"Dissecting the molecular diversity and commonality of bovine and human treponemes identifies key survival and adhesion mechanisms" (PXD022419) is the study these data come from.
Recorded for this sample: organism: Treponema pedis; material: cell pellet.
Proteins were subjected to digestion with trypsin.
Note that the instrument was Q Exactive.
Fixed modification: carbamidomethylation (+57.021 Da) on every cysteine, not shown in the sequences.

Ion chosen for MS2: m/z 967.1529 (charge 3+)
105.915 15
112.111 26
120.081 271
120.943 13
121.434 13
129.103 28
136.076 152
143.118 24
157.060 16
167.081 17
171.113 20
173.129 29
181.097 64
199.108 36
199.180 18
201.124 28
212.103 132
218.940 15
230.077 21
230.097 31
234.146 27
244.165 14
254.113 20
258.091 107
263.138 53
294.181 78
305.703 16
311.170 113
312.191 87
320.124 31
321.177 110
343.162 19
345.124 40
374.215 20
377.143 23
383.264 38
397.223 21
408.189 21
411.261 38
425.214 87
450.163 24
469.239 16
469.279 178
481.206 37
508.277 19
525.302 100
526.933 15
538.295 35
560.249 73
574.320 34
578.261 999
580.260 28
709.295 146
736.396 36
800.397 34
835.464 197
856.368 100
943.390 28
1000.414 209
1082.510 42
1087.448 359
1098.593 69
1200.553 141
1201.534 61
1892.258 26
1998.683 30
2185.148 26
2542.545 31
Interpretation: YVPTLVNPNVIFDGGIISGSFMPCSSK
Confidence: probable, 90%
PTMs: only the fixed ones
Elemental formula: C131H203N31O39S2
Monoisotopic mass: 2898.4296 Da
Precursor mass error: +2.5 ppm
From protein: Glycine reductase complex proprotein (TPE_0063, S6A2E9)
Residues: 227-253
Precursor neutral mass: 2898.437 Da
Stretches of unproven order: Y1-V2, P3-L5, V6-I16, S26-K27
Assigned peaks: 578.261 is y5 | 1087.448 is y10 | 120.081 is F immonium | 1000.414 is y9 | 136.076 is Y immonium | 709.295 is y6 | 1200.553 is y11 | 212.103 is int NP | 311.170 is int VNP | 321.177 is y3 | 258.091 is int PC | 525.302 is int PTLVN | 856.368 is y7 | 312.191 is int PTL | 425.214 is int VNPN | 294.181 is int PTL-H2O | 560.249 is y5-H2O | 181.097 is int PT-H2O | 263.138 is b2 | 345.124 is int PCS | 411.261 is int VPTL | 481.206 is y4 | 199.108 is int PT | 574.320 is b5 | 230.097 is int PC-CO | 320.124 is int FDG | 173.129 is int IS-CO | 129.103 is y1-H2O | 943.390 is y8 | 201.124 is int IS | 234.146 is y2 | 143.118 is int GI-CO | 377.143 is int FDGG | 230.077 is int DGG | 171.113 is int GI | 343.162 is int DGGI